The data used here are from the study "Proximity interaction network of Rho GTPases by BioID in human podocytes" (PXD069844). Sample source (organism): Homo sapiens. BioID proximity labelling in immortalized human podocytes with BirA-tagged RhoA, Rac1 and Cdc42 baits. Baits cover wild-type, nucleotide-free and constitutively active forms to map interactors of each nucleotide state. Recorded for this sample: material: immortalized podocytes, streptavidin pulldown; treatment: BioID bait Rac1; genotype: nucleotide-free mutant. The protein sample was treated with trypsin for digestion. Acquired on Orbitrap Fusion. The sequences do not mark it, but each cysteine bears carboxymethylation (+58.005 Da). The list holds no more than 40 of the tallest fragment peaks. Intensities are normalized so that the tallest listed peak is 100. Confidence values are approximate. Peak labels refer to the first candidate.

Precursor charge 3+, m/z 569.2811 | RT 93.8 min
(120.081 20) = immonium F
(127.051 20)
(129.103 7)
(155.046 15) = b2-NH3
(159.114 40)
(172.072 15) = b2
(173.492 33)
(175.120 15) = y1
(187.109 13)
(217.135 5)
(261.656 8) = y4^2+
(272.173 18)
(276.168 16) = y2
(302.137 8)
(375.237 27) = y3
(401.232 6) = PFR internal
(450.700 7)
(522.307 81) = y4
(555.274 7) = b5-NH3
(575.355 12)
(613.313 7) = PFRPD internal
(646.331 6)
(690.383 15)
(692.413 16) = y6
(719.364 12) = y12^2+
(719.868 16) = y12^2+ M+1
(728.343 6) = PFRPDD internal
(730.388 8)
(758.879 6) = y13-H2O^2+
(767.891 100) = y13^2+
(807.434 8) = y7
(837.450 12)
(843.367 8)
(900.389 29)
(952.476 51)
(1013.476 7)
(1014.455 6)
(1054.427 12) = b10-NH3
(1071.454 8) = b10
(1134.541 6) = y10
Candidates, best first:
1. GNPFRPDDDGIFVTR [0.99]
Modified residues: none | Chemical formula: C75H112N22O24 | Monoisotopic mass: 1704.8220 Da | Cleavages seen: 10 of 14 | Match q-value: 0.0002 | Protein match: Erbin (ERBIN, Q96RT1) | Measured neutral mass: 1704.821 Da | Residues the ladder does not order: G1-N2, F4-R5, P6-D8
Apparently also in the isolation window: SVDFDSLTVR, 2+, precursor 569.79. Ions: b2 (187.109); b3 (302.137); y5 (575.355); y6 (690.383); y7 (837.450); y8 (952.476)